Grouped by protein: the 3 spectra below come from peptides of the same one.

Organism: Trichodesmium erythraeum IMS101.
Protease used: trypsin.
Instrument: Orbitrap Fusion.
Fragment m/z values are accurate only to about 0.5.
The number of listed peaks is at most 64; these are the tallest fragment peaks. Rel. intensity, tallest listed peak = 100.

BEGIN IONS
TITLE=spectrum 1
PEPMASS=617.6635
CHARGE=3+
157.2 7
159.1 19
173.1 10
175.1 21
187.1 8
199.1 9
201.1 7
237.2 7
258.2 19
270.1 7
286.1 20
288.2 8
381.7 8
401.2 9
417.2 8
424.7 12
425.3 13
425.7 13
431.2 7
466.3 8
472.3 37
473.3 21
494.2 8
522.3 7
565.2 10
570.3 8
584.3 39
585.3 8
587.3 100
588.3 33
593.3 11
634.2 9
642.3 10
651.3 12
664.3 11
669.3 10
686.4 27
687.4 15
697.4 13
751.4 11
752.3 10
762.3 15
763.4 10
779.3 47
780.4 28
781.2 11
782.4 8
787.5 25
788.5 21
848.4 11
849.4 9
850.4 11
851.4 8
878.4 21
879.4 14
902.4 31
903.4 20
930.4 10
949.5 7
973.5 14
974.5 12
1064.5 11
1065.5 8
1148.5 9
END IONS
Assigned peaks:
175.1	y1
288.2	y2
401.2	y3
201.1	y3^2+
472.3	y4
237.2	y4^2+
587.3	y5
686.4	y6
787.5	y7
902.4	y8
973.5	y9
286.1	b2
522.3	b4
651.3	b5
779.3	b6
878.4	b7
949.5	b8
1064.5	b9
157.2	y1-H2O
570.3	y5-NH3
669.3	y6-NH3
762.3	b6-NH3
466.3	b8-H2O^2+
258.2	a2
494.2	a4
751.4	a6
159.1	W immonium
588.3	y5 isotope
687.4	y6 isotope
763.4	b6-NH3 isotope
780.4	b6 isotope
879.4	b7 isotope
903.4	y8 isotope
1065.5	b9 isotope
Top candidate: WVVHEQVADTVDALLR
Probability: 0.99

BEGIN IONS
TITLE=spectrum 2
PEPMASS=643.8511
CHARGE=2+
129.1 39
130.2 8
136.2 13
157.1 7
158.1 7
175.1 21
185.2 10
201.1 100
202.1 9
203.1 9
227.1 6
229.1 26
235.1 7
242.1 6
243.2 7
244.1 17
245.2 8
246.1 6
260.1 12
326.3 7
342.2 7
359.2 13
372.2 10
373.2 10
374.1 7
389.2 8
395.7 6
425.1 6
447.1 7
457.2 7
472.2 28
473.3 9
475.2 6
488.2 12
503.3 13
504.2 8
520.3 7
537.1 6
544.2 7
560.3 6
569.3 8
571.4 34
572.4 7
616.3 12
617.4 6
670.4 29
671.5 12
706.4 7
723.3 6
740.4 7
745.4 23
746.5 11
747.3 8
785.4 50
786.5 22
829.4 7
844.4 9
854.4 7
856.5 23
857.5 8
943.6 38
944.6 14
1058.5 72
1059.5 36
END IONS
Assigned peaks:
175.1	y1
359.2	y3
472.2	y4
571.4	y5
670.4	y6
785.4	y7
856.5	y8
943.6	y9
1058.5	y10
229.1	b2
157.1	y1-H2O
342.2	y3-NH3
201.1	a2
473.3	y4 isotope
572.4	y5 isotope
671.5	y6 isotope
786.5	y7 isotope
857.5	y8 isotope
944.6	y9 isotope
1059.5	y10 isotope
Top candidate: DIDSADVVLALR
Probability: 0.99

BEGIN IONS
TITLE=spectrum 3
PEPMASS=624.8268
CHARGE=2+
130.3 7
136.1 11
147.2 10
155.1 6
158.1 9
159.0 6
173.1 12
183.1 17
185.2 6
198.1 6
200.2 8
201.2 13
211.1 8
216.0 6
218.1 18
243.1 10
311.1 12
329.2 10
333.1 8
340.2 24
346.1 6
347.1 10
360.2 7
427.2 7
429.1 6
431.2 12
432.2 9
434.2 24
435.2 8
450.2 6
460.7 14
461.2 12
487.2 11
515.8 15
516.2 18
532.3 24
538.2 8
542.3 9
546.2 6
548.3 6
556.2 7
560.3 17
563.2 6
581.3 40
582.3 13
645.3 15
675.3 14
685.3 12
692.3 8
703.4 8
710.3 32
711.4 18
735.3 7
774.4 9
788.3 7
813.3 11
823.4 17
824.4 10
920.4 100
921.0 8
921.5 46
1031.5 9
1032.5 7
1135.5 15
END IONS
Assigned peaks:
147.2	y1
218.1	y2
347.1	y3
434.2	y4
581.3	y5
710.3	y6
823.4	y7
920.4	y8
460.7	y8^2+
1135.5	y10
201.2	b2
329.2	b3
1031.5	b9
200.2	y2-H2O
563.2	y5-H2O
692.3	y6-H2O
183.1	b2-H2O
311.1	b3-H2O
173.1	a2
435.2	y4 isotope
582.3	y5 isotope
711.4	y6 isotope
824.4	y7 isotope
1032.5	b9 isotope
Top candidate: ISQPLEFSEAK
Probability: 0.99

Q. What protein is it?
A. Single-stranded nucleic acid binding R3H (Tery_3015, Q110A4).

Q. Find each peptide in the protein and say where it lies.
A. WVVHEQVADTVDALLR (294-309), ISQPLEFSEAK (378-388), DIDSADVVLALR (454-465).

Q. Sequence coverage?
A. Sequence coverage is 7% (39 of 590 residues).